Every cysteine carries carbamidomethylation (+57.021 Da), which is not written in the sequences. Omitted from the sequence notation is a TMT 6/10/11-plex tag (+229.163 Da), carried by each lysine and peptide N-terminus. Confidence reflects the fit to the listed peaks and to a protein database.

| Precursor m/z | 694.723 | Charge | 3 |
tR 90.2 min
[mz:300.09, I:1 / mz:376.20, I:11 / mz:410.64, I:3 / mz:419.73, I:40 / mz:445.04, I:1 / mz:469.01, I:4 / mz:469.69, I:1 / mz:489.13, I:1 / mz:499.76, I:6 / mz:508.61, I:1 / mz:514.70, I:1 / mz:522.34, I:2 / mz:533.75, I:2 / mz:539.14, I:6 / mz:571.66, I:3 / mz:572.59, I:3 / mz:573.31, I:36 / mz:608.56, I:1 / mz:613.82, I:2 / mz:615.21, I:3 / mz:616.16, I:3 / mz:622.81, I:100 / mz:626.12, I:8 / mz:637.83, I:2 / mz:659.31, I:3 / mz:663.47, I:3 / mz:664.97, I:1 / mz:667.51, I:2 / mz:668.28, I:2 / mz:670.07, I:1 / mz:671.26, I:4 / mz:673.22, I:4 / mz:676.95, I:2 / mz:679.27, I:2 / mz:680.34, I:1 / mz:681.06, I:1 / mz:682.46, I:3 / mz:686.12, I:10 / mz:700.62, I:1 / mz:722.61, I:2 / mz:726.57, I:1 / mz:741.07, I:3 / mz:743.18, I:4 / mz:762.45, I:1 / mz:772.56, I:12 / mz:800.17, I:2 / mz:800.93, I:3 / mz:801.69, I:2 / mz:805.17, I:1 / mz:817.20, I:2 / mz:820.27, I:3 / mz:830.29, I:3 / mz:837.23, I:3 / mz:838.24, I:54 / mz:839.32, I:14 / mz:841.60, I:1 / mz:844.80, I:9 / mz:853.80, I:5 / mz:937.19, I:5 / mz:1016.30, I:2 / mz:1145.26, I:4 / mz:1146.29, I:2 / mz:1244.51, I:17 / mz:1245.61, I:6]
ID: TSVLLSWEVPDSYK (99%)
Modifications: only the fixed ones
Calculated mass: 2081.1451 Da
Intensity explained: 78%
From protein: Receptor-type tyrosine-protein phosphatase F (Ptprf, A2A8L5)
Organism: Mus musculus
Ions assigned: 376.20: y1 | 539.14: y2 | 626.12: y3 | 741.07: y4 | 838.24: y5 | 419.73: y5 2+ | 937.19: y6 | 533.75: y7 2+ | 743.18: b5 | 830.29: b6 | 573.31: b8 2+ | 1244.51: b9 | 622.81: b9 2+ | 671.26: b10 2+ | 772.56: b12 2+ | 853.80: b13 2+ | 820.27: y5-H2O | 499.76: b7-H2O 2+ | 844.80: b13-H2O 2+ | 839.32: y5 isotope | 1245.61: b9 isotope

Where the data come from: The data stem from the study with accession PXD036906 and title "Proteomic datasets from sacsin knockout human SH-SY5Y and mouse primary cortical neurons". Species: Mus musculus. Peptides were generated by digestion with trypsin. Ions fragmented via CID. Low-resolution MS/MS; allow 0.5 m/z on fragment masses.